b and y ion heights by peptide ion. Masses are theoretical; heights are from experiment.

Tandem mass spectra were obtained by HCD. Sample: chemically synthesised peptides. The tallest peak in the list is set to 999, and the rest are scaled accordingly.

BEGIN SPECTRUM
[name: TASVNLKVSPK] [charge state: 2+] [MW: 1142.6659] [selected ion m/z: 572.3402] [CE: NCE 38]
m/e | rel_int | label
----- | ----- | -----
147.113 | 609 | y1
173.092 | 999 | b2
244.166 | 829 | y2
260.124 | 390 | b3
331.198 | 719 | y3
393.248 | 130 | y7^2+
430.266 | 340 | y4
473.235 | 80 | b5
486.298 | 110 | y9^2+
558.361 | 350 | y5
671.445 | 260 | y6
785.488 | 539 | y7
813.483 | 70 | b8
884.556 | 160 | y8
971.588 | 400 | y9
END SPECTRUM

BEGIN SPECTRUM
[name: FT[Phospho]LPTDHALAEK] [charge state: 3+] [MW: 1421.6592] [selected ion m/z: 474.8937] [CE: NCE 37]
m/e | rel_int | label
----- | ----- | -----
147.113 | 549 | y1
276.155 | 190 | y2
329.090 | 70 | b2
334.690 | 130 | y6^2+
347.193 | 330 | y3
392.203 | 40 | y7^2+
442.727 | 180 | y8^2+
460.277 | 290 | y4
491.254 | 999 | y9^2+
531.314 | 390 | y5
668.373 | 370 | y6
783.400 | 300 | y7
884.447 | 450 | y8
981.500 | 470 | y9
END SPECTRUM

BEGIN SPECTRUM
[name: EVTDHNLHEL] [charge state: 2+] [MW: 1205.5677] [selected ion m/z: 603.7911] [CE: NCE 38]
m/e | rel_int | label
----- | ----- | -----
132.102 | 318 | y1
229.118 | 545 | b2
381.698 | 272 | y6^2+
398.203 | 999 | y3
439.212 | 227 | y7^2+
473.723 | 136 | b8^2+
489.736 | 136 | y8^2+
511.287 | 227 | y4
538.244 | 182 | b9^2+
539.270 | 136 | y9^2+
582.252 | 409 | b5
625.330 | 318 | y5
696.295 | 908 | b6
762.389 | 454 | y6
809.379 | 681 | b7
877.416 | 136 | y7
946.438 | 136 | b8
978.464 | 454 | y8
END SPECTRUM

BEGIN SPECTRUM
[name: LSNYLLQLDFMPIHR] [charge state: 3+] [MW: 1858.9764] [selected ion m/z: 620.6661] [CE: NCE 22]
m/e | rel_int | label
----- | ----- | -----
175.119 | 64 | y1
201.123 | 383 | b2
261.661 | 128 | y4^2+
312.178 | 21 | y2
315.166 | 128 | b3
327.181 | 21 | y5^2+
400.715 | 85 | y6^2+
458.229 | 42 | y7^2+
478.230 | 170 | b4
514.771 | 85 | y8^2+
522.315 | 468 | y4
578.800 | 213 | y9^2+
591.314 | 170 | b5
635.342 | 553 | y10^2+
653.355 | 106 | y5
691.884 | 659 | y11^2+
704.398 | 64 | b6
773.416 | 404 | y12^2+
800.424 | 128 | y6
830.437 | 999 | y13^2+
832.456 | 85 | b7
873.953 | 765 | y14^2+
915.451 | 149 | y7
1028.535 | 85 | y8
1060.567 | 64 | b9
1156.593 | 42 | y9
1207.636 | 42 | b10
END SPECTRUM

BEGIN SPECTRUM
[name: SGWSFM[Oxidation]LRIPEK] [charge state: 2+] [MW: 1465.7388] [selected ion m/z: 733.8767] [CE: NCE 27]
m/e | rel_int | label
----- | ----- | -----
145.061 | 20 | b2
147.113 | 340 | y1
276.155 | 30 | y2
331.140 | 250 | b3
373.208 | 999 | y3
418.172 | 170 | b4
486.292 | 220 | y4
525.294 | 50 | y8^2+
568.810 | 390 | y9^2+
596.303 | 80 | b10^2+
642.393 | 290 | y5
660.824 | 80 | b11^2+
661.850 | 380 | y10^2+
690.361 | 210 | y11^2+
712.276 | 30 | b6
755.477 | 250 | y6
902.513 | 250 | y7
981.461 | 260 | b8
1049.581 | 340 | y8
1094.545 | 879 | b9
1136.613 | 509 | y9
1320.641 | 270 | b11
END SPECTRUM